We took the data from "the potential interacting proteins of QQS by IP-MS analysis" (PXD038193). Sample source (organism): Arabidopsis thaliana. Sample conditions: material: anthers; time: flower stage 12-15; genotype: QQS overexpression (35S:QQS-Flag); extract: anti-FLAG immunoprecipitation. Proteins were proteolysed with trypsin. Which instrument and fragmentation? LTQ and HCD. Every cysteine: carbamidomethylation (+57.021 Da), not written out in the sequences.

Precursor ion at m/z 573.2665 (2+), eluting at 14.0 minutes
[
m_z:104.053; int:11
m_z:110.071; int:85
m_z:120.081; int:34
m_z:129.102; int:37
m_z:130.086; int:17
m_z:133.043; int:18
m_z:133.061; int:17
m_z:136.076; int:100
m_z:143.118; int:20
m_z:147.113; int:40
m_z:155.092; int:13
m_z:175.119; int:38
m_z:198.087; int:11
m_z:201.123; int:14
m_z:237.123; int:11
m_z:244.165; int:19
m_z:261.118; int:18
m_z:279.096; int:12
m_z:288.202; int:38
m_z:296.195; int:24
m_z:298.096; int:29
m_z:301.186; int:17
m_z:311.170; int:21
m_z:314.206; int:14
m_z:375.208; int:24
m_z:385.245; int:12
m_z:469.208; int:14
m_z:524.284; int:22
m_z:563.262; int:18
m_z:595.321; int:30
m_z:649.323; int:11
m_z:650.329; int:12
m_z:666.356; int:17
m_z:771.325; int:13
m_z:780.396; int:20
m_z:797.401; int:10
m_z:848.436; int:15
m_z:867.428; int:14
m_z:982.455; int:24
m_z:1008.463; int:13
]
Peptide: HCITVCPMK
Match probability: 0.99
Elemental formula: C47H80N14O13S3; Error: -0.6 ppm; Share of listed intensity explained: 37%; Cleavages seen: 4 of 8; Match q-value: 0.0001; Neutral mass: 1144.518 Da
Assignments: {"147.113": "y1 +K", "375.208": "y3 +PM", "848.436": "y7", "1008.463": "y8 +C", "298.096": "b2 +HC", "771.325": "b6", "129.102": "y1-H2O", "130.086": "y1-NH3", "296.195": "internal ITV-H2O", "314.206": "internal ITV", "104.053": "Imm-M", "110.071": "Imm-H", "133.043": "Imm-C(cam)"}